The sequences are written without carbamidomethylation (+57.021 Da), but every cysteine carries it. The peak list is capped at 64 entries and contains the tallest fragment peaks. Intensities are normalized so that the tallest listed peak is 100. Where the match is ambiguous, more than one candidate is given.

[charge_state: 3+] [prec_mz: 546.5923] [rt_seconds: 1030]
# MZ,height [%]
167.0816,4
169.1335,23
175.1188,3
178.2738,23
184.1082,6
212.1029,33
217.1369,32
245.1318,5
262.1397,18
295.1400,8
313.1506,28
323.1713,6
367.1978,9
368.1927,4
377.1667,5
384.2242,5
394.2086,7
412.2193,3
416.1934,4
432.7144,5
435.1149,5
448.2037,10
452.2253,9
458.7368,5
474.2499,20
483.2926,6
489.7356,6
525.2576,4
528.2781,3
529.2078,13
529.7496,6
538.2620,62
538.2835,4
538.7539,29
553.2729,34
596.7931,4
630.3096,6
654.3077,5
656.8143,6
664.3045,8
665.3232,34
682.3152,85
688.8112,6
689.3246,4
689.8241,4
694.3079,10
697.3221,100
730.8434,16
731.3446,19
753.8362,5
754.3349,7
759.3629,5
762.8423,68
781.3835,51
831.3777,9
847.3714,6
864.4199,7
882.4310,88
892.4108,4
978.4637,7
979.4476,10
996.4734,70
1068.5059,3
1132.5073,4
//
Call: IMSDRNNLM[+15.9949]VADDK
Est. probability: 99%
Chemical formula: C65H112N20O25S2; Explained intensity: 32%; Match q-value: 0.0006; Protein: DNA replication licensing factor MCM3 (MCM3, P24279); Residues: 954-967; Organism: Saccharomyces cerevisiae; Measured neutral mass: 1636.755 Da; Order not fixed by the main ion series: S3-N7, M9-V10, D13-K14
Peak identities:
217.1369	a2
245.1318	b2
262.1397	y2
377.1667	y3
416.1934	b7++
448.2037	y4
525.2576	precursor-CH4SO+++
630.3096	y6-CH4SO
665.3232	y12-CH4SO++
694.3079	y6
697.3221	y12++
730.8434	y13-CH4SO++
731.3446	y13-CH4SO++ isotope
753.8362	y13-H2O++
754.3349	y13-NH3++
762.8423	y13++
831.3777	b7

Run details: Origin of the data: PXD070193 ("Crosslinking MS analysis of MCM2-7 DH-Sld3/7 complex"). organism=Saccharomyces cerevisiae. Conditions of this sample: run type: fraction series; material: purified MCM2-7 double hexamer-Sld3/Sld7 protein complex; treatment: BS3 crosslinking; dose: 5 mM BS3; extract: tryptic peptides, size exclusion enriched crosslinked peptides; fraction: SEC fraction 8. Proteins were cut into peptides with trypsin. The instrument in this experiment was Orbitrap Fusion Lumos.